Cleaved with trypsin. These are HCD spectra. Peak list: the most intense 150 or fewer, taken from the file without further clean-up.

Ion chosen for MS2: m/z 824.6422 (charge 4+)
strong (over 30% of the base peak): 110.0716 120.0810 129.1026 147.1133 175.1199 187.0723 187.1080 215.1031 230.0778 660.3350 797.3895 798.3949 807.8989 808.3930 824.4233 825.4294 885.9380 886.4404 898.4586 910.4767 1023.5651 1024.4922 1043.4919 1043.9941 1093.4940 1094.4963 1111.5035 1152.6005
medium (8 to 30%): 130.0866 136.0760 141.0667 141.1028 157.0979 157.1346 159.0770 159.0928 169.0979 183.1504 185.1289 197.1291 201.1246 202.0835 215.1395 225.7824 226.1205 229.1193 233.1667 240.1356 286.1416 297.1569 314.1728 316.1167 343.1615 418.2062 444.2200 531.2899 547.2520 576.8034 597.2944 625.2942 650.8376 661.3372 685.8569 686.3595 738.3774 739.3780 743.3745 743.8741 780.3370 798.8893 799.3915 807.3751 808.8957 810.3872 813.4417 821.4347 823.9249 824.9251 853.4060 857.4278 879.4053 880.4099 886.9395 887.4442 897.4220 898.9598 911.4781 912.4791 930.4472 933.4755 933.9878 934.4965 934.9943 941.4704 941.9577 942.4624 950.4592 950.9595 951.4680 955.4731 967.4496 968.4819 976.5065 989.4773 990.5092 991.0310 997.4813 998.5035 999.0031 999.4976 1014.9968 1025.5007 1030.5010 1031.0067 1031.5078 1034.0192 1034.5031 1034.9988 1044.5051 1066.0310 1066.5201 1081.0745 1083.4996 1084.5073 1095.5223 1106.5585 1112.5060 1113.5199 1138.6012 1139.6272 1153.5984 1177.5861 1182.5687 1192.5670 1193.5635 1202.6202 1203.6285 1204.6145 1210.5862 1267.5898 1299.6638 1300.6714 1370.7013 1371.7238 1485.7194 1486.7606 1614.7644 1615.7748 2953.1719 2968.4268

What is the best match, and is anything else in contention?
{"DVVSSHLDGGGSVGEEGVEDAFELLHEINER": 0.99}

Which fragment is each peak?
187.1080 a2; 797.3895 y6; 230.0778 internal DGG; 120.0810 F immonium; 129.1026 internal VG-28; 187.0723 internal GE; 1093.4940 b12-18; 1111.5035 b12; 110.0716 H immonium; 910.4767 y7; 807.8989 y13^2; 660.3350 y5; 215.1031 b2; 886.4404 y15^2 isotope; 1043.9941 y18^2 isotope; 1043.4919 y18^2; 175.1199 y1; 1023.5651 y8; 1094.4963 b12-18 isotope; 885.9380 y15^2; 1152.6005 y9; 798.3949 y6 isotope; 1299.6638 y10; 343.1615 internal LDGG; 1112.5060 b12 isotope; 911.4781 y7 isotope; 159.0770 internal GE-28; 950.4592 y16^2; 853.4060 b8; 1300.6714 y10 isotope; 1034.5031 y18-18^2; 743.3745 y12^2; 685.8569 y11^2; 950.9595 y16^2 isotope; 738.3774 b7; 531.2899 y4; 1614.7644 y13; 1370.7013 y11; 1044.5051 y18^2 2nd isotope; 201.1246 internal LD-28; 886.9395 y15^2 2nd isotope; 157.0979 internal VG; 941.4704 y16-18^2; 661.3372 y5 isotope; 799.3915 y6 2nd isotope; 625.2942 b6; 1153.5984 y9 isotope; 1084.5073 y19-17^2; 686.3595 y11^2 isotope; 418.2062 y3; 879.4053 b26^3; 951.4680 y16^2 2nd isotope; 967.4496 b10; 743.8741 y12^2 isotope; 316.1167 internal GEE; 1192.5670 b13-18; 1267.5898 b14; 1485.7194 y12; 314.1728 b3; 1193.5635 b13-18 isotope; 1014.9968 y17^2; 576.8034 y9^2; 1615.7748 y13 isotope; 229.1193 internal LD; 739.3780 b7 isotope; 1210.5862 b13; 286.1416 internal LDG; 857.4278 y14^2; 547.2520 b12-18^2; 202.0835 internal GGS; 912.4791 y7 2nd isotope; 942.4624 y16-17^2 isotope; 887.4442 y15^2 3rd isotope; 1034.9988 y18-18^2 isotope; 941.9577 y16-17^2

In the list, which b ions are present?
b2, b3, b6, b7, b8, b10, b12, b13, b14 and b26.

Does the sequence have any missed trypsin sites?
There are none.

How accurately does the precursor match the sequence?
Error in ppm: +3.6 (calculated m/z 824.6392).

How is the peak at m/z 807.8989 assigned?
m/z: 807.8989 | Ion: y13^2 | Description: the last 13 residues (EDAFELLHEINER), charge 2+